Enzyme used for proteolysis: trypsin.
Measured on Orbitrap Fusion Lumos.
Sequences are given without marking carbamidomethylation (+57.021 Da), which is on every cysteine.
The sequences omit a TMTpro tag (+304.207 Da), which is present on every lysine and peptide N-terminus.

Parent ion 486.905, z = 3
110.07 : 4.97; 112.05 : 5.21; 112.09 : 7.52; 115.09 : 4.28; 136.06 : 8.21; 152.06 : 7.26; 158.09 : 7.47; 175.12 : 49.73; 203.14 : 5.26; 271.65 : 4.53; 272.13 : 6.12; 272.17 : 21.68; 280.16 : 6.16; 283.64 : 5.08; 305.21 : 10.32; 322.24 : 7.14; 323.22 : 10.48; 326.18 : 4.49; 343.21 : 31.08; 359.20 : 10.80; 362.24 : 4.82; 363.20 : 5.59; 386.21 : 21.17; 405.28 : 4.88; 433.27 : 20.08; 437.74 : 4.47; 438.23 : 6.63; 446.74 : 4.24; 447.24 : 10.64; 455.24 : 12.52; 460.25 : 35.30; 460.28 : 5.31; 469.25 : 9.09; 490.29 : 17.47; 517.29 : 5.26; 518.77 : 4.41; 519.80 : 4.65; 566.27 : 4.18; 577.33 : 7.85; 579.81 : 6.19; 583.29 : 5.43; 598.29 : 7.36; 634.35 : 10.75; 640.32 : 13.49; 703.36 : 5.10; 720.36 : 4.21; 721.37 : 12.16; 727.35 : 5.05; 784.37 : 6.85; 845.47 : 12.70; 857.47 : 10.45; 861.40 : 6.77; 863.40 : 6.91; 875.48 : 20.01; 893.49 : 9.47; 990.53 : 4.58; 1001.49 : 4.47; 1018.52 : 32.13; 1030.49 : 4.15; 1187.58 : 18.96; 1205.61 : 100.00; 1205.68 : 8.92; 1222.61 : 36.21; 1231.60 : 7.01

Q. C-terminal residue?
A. Arginine [R].

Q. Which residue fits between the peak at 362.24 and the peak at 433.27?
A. Observed 71.03, residue mass 71.04, matched to alanine (A).

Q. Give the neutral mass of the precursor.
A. Multiplying (m/z − 1.00728) by 3 gives a neutral mass of 1457.693 Da.

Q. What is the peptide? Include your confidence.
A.
1) GASSREGS[+79.9663]PAR (fairly confident, 95%)

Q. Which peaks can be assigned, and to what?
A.
ion	m/z
y1+	175.12
y3+	343.21
b1+	362.24
b2+	433.27
b6++	446.74
y1-NH3+	158.09
y3-NH3+	326.18
y5-H3PO4+	469.25
y6-H3PO4+	598.29
b6-H2O++	437.74
b6-NH3++	438.23
b8-H3PO4+	1018.52
a2+	405.28
R-NH3 immonium	112.09
tag ion	305.21

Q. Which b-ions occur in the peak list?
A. b1, b2 and b6.

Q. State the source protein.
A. BAG family molecular chaperone regulator 3 (Bag3, Q9JLV1), residues 278 to 288.